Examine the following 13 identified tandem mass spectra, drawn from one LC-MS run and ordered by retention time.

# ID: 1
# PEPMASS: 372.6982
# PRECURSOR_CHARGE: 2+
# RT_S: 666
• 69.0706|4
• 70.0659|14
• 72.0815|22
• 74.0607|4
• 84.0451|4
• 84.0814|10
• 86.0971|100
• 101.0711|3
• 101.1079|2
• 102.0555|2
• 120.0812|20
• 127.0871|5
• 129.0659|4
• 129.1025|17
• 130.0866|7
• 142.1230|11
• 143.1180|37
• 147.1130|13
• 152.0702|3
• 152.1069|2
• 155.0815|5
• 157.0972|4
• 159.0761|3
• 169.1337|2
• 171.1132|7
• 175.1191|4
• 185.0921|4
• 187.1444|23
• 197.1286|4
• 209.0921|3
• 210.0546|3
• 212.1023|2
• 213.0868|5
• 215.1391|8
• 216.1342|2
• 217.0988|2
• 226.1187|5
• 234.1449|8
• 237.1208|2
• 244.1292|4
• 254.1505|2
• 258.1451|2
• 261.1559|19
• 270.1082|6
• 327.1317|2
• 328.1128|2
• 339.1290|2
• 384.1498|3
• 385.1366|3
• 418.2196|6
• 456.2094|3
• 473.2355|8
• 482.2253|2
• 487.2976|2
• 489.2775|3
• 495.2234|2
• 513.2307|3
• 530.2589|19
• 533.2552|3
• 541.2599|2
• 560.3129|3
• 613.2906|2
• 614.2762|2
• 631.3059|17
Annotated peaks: 147.1130: y1 +K, 261.1559: y2 +N, 473.2355: y4 +PD, 237.1208: y4++, 530.2589: y5 +G, 631.3059: y6 +T, 215.1391: b2 +IT, 129.1025: y1-H2O, 130.0866: y1-NH3, 244.1292: y2-NH3, 456.2094: y4-NH3, 513.2307: y5-NH3, 613.2906: y6-H2O, 614.2762: y6-NH3, 197.1286: b2-H2O, 254.1505: b3-H2O, 187.1444: a2, 127.0871: internal GP-CO, 155.0815: internal GP, 159.0761: internal TG, 185.0921: internal PD-CO, 213.0868: internal PD, 270.1082: internal GPD, 327.1317: internal PDN, 384.1498: internal GPDN, 70.0659: Imm-P, 74.0607: Imm-T, 84.0814: Imm-K-NH3, 86.0971: Imm-L/I, 101.1079: Imm-K
Best match: ITGPDNK 99%
Theoretical neutral mass: 743.3814 Da
Measured neutral mass: 743.382 Da

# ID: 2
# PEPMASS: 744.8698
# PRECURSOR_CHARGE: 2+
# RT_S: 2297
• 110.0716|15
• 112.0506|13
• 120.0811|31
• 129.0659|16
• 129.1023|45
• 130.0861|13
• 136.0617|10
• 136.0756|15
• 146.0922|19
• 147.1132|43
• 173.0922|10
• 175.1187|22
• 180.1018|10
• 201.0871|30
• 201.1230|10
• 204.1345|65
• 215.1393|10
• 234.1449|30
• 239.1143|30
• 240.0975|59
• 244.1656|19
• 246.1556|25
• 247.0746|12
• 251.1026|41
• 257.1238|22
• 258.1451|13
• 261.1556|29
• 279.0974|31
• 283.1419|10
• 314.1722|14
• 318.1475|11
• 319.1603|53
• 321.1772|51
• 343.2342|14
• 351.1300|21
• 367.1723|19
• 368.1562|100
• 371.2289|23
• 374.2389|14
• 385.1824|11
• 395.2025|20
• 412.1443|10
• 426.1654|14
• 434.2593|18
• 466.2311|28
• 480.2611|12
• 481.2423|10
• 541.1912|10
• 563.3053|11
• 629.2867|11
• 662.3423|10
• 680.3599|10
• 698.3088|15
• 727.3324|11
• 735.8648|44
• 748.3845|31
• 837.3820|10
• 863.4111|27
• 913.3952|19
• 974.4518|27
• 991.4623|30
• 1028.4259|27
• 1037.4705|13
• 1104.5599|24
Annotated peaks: 147.1132: y1 +K, 234.1449: y2 +S, 321.1772: y3 +S, 434.2593: y4 +I, 563.3053: y5 +E, 748.3845: y8 +GGA, 863.4111: y9 +D, 991.4623: y10 +Q, 1104.5599: y11 +I, 257.1238: b2 +QQ, 385.1824: b3 +Q, 129.1023: y1-H2O, 130.0861: y1-NH3, 974.4518: y10-NH3, 239.1143: b2-H2O, 240.0975: b2-NH3, 367.1723: b3-H2O, 368.1562: b3-NH3, 480.2611: b4-H2O, 481.2423: b4-NH3, 837.3820: b8-H2O, 1037.4705: b10-H2O, 735.8648: precursor-H2O++, 129.0659: internal GA, 201.1230: internal IS
Best match: QQQIQDGGAEISSK 99%
Theoretical neutral mass: 1487.7216 Da
Protein match: PID domain-containing protein (dab-1, Q9U3A6)
Residues: 184-197
Measured neutral mass: 1487.725 Da
Probably mixed in: AELM[Oxidation]DSQTSDYGR, 2+, precursor 744.82. Ions: 175.1187: y1, 201.0871: b2, 314.1722: b3, 395.2025: y3, 698.3088: y6, 913.3952: y8, 1028.4259: y9

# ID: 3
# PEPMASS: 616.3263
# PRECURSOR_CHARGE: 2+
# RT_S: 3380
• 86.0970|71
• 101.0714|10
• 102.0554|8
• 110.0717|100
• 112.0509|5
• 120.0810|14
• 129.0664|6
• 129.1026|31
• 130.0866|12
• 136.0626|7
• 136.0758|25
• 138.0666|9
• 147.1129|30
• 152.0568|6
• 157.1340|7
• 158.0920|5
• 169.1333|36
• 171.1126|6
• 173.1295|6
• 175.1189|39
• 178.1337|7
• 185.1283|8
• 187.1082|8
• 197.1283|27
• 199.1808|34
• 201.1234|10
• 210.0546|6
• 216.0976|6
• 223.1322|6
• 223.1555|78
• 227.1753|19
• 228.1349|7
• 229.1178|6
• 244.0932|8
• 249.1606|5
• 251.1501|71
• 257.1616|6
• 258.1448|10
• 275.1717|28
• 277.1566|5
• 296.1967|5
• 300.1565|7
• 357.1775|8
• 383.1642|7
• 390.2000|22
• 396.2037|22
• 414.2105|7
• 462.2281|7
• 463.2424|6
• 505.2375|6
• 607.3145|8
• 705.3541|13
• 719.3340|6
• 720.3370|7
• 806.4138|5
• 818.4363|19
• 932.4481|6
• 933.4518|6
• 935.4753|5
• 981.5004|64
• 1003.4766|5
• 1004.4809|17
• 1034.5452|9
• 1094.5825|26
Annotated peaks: 175.1189: y1 +R, 505.2375: y4 +SQD, 705.3541: y6 +TV, 818.4363: y7 +L, 981.5004: y8 +Y, 1094.5825: y9 +L, 251.1501: b2 +HL, 414.2105: b3 +Y, 158.0920: y1-NH3, 396.2037: b3-H2O, 463.2424: b8-NH3++, 223.1555: a2, 607.3145: precursor-H2O++, 173.1295: internal TV-CO, 187.1082: internal VS, 201.1234: internal TV, 216.0976: internal SQ, 244.0932: internal QD, 249.1606: internal LY-CO, 277.1566: internal LY, 86.0970: Imm-L/I, 101.0714: Imm-Q, 110.0717: Imm-H, 136.0758: Imm-Y
Best match: HLYLTVSQDR 99%
Theoretical neutral mass: 1230.6357 Da
Protein match: Alpha-(1,3)-fucosyltransferase fut-3 (fut-3, G5EFP5)
Residues: 45-54
Measured neutral mass: 1230.638 Da

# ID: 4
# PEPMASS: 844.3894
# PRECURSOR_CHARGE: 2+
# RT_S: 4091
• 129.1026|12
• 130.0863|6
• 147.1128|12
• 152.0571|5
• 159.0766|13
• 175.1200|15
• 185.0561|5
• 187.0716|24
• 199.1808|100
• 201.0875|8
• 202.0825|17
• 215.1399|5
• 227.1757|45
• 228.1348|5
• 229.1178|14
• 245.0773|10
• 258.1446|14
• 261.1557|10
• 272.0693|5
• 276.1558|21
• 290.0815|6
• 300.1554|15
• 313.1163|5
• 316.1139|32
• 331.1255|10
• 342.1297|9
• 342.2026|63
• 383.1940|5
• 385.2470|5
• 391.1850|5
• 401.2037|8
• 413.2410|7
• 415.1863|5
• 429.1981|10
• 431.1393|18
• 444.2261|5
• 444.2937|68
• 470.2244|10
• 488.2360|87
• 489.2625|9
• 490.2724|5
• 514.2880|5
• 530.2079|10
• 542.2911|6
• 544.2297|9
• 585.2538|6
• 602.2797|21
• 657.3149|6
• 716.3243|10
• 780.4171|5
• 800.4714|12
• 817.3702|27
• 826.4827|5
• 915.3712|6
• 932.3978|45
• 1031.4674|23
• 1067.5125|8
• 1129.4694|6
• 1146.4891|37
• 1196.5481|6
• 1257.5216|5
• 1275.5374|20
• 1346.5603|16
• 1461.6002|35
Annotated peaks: 147.1128: y1 +K, 276.1558: y2 +E, 391.1850: y3 +D, 488.2360: y4 +P, 602.2797: y5 +N, 716.3243: y6 +N, 817.3702: y7 +T, 932.3978: y8 +D, 1031.4674: y9 +V, 1146.4891: y10 +D, 1275.5374: y11 +E, 1461.6002: y13 +DA, 227.1757: b2 +LL, 342.2026: b3 +D, 413.2410: b4 +A, 657.3149: b6 +ED, 129.1026: y1-H2O, 130.0863: y1-NH3, 258.1446: y2-H2O, 470.2244: y4-H2O, 585.2538: y5-NH3, 915.3712: y8-NH3, 1129.4694: y10-NH3, 1257.5216: y11-H2O, 199.1808: a2, 385.2470: a4, 159.0766: internal DA-CO, 187.0716: internal DA, 201.0875: internal AE, 229.1178: internal LD, 245.0773: internal ED, 300.1554: internal LDA, 313.1163: internal DTN-H2O, 316.1139: internal DAE, 331.1255: internal DTN, 342.1297: internal PDE, 415.1863: internal AEDV, 429.1981: internal LDAE, 431.1393: internal DAED
Best match: LLDAEDVDTNNPDEK 99%
Theoretical neutral mass: 1686.7584 Da
Measured neutral mass: 1686.764 Da

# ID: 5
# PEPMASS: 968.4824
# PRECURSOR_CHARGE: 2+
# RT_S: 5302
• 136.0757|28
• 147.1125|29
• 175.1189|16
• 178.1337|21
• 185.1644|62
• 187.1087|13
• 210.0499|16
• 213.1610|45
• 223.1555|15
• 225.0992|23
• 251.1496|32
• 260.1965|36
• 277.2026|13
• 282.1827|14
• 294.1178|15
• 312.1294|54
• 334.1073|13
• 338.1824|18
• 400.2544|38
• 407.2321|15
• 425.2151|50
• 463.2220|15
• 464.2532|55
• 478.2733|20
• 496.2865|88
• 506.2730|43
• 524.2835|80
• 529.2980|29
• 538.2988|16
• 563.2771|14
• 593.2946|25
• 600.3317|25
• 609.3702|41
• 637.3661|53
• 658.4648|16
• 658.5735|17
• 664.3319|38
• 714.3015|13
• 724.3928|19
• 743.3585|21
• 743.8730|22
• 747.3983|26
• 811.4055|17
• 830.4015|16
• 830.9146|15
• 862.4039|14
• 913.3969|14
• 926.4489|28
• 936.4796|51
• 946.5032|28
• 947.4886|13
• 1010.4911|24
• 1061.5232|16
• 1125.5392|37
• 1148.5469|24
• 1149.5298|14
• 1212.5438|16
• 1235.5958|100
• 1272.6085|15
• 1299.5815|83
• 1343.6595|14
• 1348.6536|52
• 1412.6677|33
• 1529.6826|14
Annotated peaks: 147.1125: y1 +K, 260.1965: y2 +L, 407.2321: y3 +M[Oxidation], 464.2532: y4 +G, 593.2946: y5 +E, 664.3319: y6 +A, 811.4055: y7 +F, 1010.4911: y9 +AQ, 1212.5438: y11 +SD, 1299.5815: y12 +S, 1412.6677: y13 +L, 862.4039: y16++ +SSH, 213.1610: b2 +LV, 524.2835: b5 +SSH, 637.3661: b6 +L, 724.3928: b7 +S, 926.4489: b9 +SD, 1125.5392: b11 +AQ, 563.2771: b11++, 1272.6085: b12 +F, 1343.6595: b13 +A, 400.2544: y4-CH4SO, 529.2980: y5-CH4SO, 600.3317: y6-CH4SO, 747.3983: y7-CH4SO, 946.5032: y9-CH4SO, 1061.5232: y10-CH4SO, 830.4015: y16-CH4SO++, 282.1827: b3-H2O, 506.2730: b5-H2O, 185.1644: a2, 496.2865: a5, 609.3702: a6, 936.4796: precursor-CH4SO++, 187.1087: internal VS, 223.1555: internal HL-CO, 225.0992: internal SH, 251.1496: internal HL, 294.1178: internal SSH-H2O, 312.1294: internal SSH, 334.1073: internal EGM[Oxidation], 338.1824: internal SHL, 425.2151: internal SSHL
Best match: LVSSHLSSDAQFAEGM[Oxidation]LK 99%
Theoretical neutral mass: 1934.9408 Da
Protein match: 26S proteasome non-ATPase regulatory subunit 3 (rpn-3, Q04908)
Residues: 76-93
Measured neutral mass: 1934.950 Da

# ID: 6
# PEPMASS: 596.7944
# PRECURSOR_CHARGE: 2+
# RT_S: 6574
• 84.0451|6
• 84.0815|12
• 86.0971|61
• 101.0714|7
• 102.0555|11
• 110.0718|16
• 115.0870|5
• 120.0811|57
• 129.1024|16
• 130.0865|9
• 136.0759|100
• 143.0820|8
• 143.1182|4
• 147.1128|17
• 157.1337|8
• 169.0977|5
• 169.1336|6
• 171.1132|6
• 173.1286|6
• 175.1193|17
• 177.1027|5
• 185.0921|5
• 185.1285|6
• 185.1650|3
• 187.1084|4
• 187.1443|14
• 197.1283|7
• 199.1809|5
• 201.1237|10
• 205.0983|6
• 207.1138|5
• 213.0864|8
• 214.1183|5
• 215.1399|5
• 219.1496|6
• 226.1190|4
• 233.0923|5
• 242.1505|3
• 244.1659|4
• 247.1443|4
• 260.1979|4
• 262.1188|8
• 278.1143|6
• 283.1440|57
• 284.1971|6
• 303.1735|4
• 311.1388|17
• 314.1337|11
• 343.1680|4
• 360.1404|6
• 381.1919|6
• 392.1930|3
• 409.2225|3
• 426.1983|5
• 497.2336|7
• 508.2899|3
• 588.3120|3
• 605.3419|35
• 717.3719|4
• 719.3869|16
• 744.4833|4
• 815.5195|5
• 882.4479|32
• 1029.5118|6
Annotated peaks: 175.1193: y1 +R, 409.2225: y3 +FS, 508.2899: y4 +V, 605.3419: y5 +P, 303.1735: y5++, 719.3869: y6 +N, 882.4479: y7 +Y, 1029.5118: y8 +F, 311.1388: b2 +YF, 392.1930: y3-NH3, 588.3120: y5-NH3, 283.1440: a2, 169.1336: internal PV-CO, 197.1283: internal PV, 219.1496: internal VF-CO, 247.1443: internal VF, 278.1143: internal YN, 120.0811: Imm-F, 136.0759: Imm-Y
Best match: YFYNPVFSR 99%
Theoretical neutral mass: 1191.5713 Da
Protein match: Putative serine protease F56F10.1 (F56F10.1, P90893)
Residues: 78-86
Measured neutral mass: 1191.574 Da

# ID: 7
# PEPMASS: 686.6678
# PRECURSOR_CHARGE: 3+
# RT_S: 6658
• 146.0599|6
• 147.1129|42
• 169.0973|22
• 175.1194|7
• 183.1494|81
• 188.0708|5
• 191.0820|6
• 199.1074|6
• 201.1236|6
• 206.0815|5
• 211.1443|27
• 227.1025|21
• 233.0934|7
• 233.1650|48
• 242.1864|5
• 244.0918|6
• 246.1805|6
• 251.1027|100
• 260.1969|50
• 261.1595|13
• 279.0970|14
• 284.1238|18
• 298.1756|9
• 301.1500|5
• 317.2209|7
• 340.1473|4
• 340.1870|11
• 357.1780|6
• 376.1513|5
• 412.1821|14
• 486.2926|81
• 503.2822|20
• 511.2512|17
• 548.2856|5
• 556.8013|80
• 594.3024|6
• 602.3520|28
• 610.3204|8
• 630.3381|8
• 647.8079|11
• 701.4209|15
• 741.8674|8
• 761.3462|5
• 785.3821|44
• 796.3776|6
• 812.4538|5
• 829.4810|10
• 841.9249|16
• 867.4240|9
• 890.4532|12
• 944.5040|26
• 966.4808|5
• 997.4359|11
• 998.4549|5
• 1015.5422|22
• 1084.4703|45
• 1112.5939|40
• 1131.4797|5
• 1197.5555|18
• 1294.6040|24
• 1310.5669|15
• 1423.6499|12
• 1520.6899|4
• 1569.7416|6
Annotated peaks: 147.1129: y1 +K, 260.1969: y2 +L, 486.2926: y4 +PE, 741.8674: y12++, 785.3821: y13++ +S, 841.9249: y14++ +L, 890.4532: y15++ +P, 279.0970: b2 +DY, 376.1513: b3 +P, 1294.6040: b11, 647.8079: b11++, 242.1864: y2-H2O, 251.1027: a2, 298.1756: internal PLS, 340.1870: internal PEL, 548.2856: internal EVRY
Best match: DYPLSGYNEVRYDPELK 99%
Theoretical neutral mass: 2056.9742 Da
Protein match: NADH dehydrogenase [ubiquinone] iron-sulfur protein 3, mitochondrial (nuo-2, Q86NC2)
Residues: 198-214
Measured neutral mass: 2056.982 Da
Probably mixed in: IFPADQVVGEAVK, 2+, precursor 686.88. Ions: 246.1805: y2, 261.1595: b2, 317.2209: y3, 503.2822: y5, 602.3520: y6, 701.4209: y7, 829.4810: y8, 944.5040: y9, 1015.5422: y10, 1112.5939: y11

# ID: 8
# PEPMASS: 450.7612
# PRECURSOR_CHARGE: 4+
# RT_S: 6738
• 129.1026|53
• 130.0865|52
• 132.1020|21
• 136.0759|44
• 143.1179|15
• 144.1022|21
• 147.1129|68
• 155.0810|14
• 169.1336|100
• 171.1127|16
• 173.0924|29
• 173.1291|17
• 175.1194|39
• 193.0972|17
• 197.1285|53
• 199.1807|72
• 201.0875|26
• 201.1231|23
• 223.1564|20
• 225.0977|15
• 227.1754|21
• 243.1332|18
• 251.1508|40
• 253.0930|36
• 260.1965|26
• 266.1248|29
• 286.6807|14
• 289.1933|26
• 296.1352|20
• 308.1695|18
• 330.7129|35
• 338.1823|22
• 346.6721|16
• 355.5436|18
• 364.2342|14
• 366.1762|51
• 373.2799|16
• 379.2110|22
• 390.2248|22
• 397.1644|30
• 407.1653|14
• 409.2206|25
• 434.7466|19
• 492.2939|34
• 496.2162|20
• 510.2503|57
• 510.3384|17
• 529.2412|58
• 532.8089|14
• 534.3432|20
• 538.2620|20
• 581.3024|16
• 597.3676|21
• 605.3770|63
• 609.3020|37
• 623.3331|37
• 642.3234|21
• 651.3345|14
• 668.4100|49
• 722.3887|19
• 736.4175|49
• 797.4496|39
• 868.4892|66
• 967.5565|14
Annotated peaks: 147.1129: y1 +K, 260.1965: y2 +I, 373.2799: y3 +L, 510.3384: y4 +H, 597.3676: y5 +S, 668.4100: y6 +A, 797.4496: y7 +E, 868.4892: y8 +A, 434.7466: y8++, 967.5565: y9 +V, 532.8089: y10++ +P, 355.5436: y10+++, 227.1754: b2 +LI, 534.3432: b5 +IHG, 605.3770: b6 +A, 736.4175: b7 +M, 129.1026: y1-H2O, 130.0865: y1-NH3, 390.2248: y7-H2O++, 199.1807: a2, 266.1248: internal HGA, 296.1352: internal ASH, 308.1695: internal IHG, 338.1823: internal SHL, 364.2342: internal IIH, 379.2110: internal IHGA, 397.1644: internal HGAM, 409.2206: internal ASHL
Best match: LIIHGAMPVAEASHLIK 99%
Theoretical neutral mass: 1799.0128 Da
Protein match: Cohesin subunit scc-3 (scc-3, Q19555)
Residues: 877-893
Measured neutral mass: 1799.016 Da

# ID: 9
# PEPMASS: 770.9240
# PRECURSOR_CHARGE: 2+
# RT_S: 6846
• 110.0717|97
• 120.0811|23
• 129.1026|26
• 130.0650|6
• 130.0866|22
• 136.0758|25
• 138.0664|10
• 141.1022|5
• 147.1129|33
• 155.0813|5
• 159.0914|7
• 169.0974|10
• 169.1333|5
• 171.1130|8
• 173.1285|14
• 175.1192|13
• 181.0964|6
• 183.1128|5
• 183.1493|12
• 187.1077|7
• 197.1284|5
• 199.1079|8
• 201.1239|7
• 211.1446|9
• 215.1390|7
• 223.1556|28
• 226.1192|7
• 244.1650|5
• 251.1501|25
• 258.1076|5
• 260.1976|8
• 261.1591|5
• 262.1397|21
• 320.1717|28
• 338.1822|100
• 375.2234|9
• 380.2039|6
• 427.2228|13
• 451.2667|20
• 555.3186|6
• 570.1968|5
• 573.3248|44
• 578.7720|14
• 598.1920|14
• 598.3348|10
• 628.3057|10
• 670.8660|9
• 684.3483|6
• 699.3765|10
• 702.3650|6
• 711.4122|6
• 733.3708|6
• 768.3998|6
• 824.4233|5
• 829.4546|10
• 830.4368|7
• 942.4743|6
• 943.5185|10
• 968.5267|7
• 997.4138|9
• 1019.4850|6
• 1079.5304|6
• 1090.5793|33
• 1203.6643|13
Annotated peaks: 147.1129: y1 +K, 262.1397: y2 +D, 375.2234: y3 +I, 573.3248: y5 +PT, 702.3650: y6 +E, 943.5185: y8 +LQ, 1090.5793: y9 +F, 1203.6643: y10 +I, 670.8660: y11++ +H, 201.1239: b2 +SL, 338.1822: b3 +H, 451.2667: b4 +I, 598.3348: b5 +F, 711.4122: b6 +L, 968.5267: b8 +QE, 129.1026: y1-H2O, 130.0866: y1-NH3, 555.3186: y5-H2O, 183.1128: b2-H2O, 320.1717: b3-H2O, 173.1285: a2, 171.1130: internal PT-CO, 181.0964: internal PT-H2O, 197.1284: internal TI-H2O, 199.1079: internal PT, 215.1390: internal TI, 223.1556: internal LH-CO, 251.1501: internal LH, 258.1076: internal QE, 261.1591: internal IF, 110.0717: Imm-H, 120.0811: Imm-F
Best match: SLHIFLQEPTIDK 99%
Theoretical neutral mass: 1539.8297 Da
Protein match: Sorting nexin-3 (snx-3, Q9XW41)
Residues: 140-152
Measured neutral mass: 1539.833 Da

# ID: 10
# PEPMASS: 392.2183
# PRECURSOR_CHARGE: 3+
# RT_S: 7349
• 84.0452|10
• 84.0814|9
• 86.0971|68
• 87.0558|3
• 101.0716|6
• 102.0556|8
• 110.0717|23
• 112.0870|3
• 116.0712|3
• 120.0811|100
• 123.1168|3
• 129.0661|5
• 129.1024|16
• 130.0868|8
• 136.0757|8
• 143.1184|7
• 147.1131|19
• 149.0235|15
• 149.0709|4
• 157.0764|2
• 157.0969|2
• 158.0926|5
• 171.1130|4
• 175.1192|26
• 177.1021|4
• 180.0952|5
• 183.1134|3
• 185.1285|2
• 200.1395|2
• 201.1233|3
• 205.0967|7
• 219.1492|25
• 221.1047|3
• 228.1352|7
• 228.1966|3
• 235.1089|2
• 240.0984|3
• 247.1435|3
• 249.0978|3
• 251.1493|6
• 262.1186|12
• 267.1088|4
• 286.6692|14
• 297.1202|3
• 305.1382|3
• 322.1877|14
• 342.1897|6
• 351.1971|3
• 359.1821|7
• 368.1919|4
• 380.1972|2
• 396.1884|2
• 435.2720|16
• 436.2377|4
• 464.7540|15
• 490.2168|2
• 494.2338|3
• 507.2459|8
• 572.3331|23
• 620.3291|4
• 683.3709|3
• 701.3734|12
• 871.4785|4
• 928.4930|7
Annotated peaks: 175.1192: y1 +R, 322.1877: y2 +F, 435.2720: y3 +L, 572.3331: y4 +H, 286.6692: y4++, 701.3734: y5 +E, 871.4785: y7 +GL, 928.4930: y8 +G, 464.7540: y8++, 247.1435: b2 +VF, 158.0926: y1-NH3, 219.1492: a2, 143.1184: internal GL-CO, 171.1130: internal GL, 177.1021: internal FG-CO, 205.0967: internal FG, 228.1352: internal GGL, 249.0978: internal EH-H2O, 251.1493: internal HL, 262.1186: internal FGG, 267.1088: internal EH, 84.0452: Imm-E-H2O, 86.0971: Imm-L/I, 102.0556: Imm-E, 110.0717: Imm-H, 112.0870: Imm-R-NH3, 120.0811: Imm-F
Best match: VFGGLEHLFR 99%
Theoretical neutral mass: 1173.6295 Da
Protein match: histone acetyltransferase (pcaf-1, Q9N3S7)
Residues: 607-616
Measured neutral mass: 1173.633 Da

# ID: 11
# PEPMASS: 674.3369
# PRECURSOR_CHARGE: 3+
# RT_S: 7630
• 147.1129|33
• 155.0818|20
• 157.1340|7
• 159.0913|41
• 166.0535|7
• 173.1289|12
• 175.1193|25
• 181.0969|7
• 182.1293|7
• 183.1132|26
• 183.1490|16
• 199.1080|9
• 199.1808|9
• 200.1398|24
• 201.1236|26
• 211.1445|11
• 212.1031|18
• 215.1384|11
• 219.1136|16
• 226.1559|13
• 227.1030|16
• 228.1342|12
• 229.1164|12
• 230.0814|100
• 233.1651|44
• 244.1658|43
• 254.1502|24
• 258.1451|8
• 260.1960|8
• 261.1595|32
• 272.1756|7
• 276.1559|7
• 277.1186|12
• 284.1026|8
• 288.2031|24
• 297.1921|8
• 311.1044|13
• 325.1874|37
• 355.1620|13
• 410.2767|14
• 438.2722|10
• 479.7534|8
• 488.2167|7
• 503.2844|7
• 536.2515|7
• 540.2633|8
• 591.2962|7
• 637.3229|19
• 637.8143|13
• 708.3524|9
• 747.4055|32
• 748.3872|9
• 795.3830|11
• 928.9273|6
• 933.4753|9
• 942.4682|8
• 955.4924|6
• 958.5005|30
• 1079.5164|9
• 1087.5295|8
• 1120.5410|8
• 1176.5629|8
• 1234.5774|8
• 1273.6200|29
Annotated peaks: 147.1129: y1 +K, 276.1559: y2 +E, 708.3524: y6, 795.3830: y7 +S, 1176.5629: y10 +PHF, 1273.6200: y11 +P, 637.3229: y11++, 311.1044: b2 +YM[Oxidation], 942.4682: b9, 1079.5164: b10 +H, 540.2633: b10++, 258.1451: y2-H2O, 928.9273: b17-H2O++
Best match: YM[Oxidation]PGVALPPHFSPFTSEK 99%
Theoretical neutral mass: 2019.9764 Da
Protein match: Pescadillo homolog (lpd-7, Q95Y89)
Residues: 396-413
Measured neutral mass: 2019.989 Da

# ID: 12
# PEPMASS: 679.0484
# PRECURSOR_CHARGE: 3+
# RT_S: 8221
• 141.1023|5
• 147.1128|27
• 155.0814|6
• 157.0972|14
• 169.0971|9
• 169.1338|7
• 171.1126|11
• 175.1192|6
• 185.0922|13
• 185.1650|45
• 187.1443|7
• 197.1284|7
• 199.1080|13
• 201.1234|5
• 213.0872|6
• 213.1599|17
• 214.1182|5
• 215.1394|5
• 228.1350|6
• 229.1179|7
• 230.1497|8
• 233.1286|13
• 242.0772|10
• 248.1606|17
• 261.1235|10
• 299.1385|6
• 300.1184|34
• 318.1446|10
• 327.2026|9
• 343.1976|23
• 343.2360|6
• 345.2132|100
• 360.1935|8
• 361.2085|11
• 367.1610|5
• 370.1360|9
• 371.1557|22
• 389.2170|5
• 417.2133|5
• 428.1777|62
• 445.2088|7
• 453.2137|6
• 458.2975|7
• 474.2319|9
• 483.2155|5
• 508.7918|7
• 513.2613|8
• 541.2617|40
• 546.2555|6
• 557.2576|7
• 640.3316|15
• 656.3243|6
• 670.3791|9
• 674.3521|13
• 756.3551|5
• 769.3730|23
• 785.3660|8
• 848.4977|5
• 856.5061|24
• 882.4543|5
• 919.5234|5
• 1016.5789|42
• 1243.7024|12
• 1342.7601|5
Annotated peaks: 147.1128: y1 +K, 343.2360: y3 +PV, 848.4977: y7, 919.5234: y8 +A, 1016.5789: y9 +P, 508.7918: y9++, 1243.7024: y11 +NI, 1342.7601: y12 +V, 213.1599: b2 +VI, 185.1650: a2
Best match: VIYGPYVNIPAFETKPVK 90%
Theoretical neutral mass: 2034.1190 Da
Protein match: Dolichyl-diphosphooligosaccharide--protein glycosyltransferase subunit 1 (ribo-1, Q9GZH4)
Residues: 180-197
Measured neutral mass: 2034.123 Da

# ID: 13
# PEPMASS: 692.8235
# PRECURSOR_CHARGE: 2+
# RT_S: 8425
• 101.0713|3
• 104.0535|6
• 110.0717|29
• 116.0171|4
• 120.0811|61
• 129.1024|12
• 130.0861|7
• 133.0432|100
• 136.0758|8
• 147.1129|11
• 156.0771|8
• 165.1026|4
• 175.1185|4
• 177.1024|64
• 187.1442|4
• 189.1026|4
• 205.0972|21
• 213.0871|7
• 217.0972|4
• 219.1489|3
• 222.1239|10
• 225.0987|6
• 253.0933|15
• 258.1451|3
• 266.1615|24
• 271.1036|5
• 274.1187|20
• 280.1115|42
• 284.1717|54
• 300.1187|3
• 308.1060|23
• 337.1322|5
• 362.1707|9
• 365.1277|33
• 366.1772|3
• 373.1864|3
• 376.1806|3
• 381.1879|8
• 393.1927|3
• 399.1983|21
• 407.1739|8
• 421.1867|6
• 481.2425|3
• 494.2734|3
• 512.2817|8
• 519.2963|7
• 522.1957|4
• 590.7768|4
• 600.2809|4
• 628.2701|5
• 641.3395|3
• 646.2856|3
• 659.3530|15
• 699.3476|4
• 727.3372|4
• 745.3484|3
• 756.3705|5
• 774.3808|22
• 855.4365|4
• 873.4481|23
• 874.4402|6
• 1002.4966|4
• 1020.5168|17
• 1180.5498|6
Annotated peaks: 147.1129: y1 +K, 284.1717: y2 +H, 399.1983: y3 +D, 512.2817: y4 +I, 659.3530: y5 +F, 774.3808: y6 +D, 873.4481: y7 +V, 1020.5168: y8 +F, 1180.5498: y9 +C[Carbamidomethyl], 590.7768: y9++, 205.0972: b2 +GF, 365.1277: b3 +C[Carbamidomethyl], 129.1024: y1-H2O, 130.0861: y1-NH3, 266.1615: y2-H2O, 381.1879: y3-H2O, 494.2734: y4-H2O, 641.3395: y5-H2O, 756.3705: y6-H2O, 855.4365: y7-H2O, 1002.4966: y8-H2O, 177.1024: a2, 337.1322: a3, 225.0987: internal DH-CO, 253.0933: internal DH, 280.1115: internal FC[Carbamidomethyl]-CO, 308.1060: internal FC[Carbamidomethyl], 362.1707: internal FVD, 366.1772: internal IDH, 407.1739: internal C[Carbamidomethyl]FV, 110.0717: Imm-H, 120.0811: Imm-F, 133.0432: Imm-C(cam)
Best match: GFC[Carbamidomethyl]FVDFIDHK 99%
Theoretical neutral mass: 1383.6282 Da
Protein match: RRM domain-containing protein (hrpr-1, Q9NLD1)
Residues: 326-336
Measured neutral mass: 1383.632 Da

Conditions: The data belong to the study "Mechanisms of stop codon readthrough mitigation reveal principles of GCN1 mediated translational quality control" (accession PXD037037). Organisms in this study: Caenorhabditis elegans and Homo sapiens. Enzyme: trypsin. MS instrument: Q Exactive HF | fragmentation: HCD.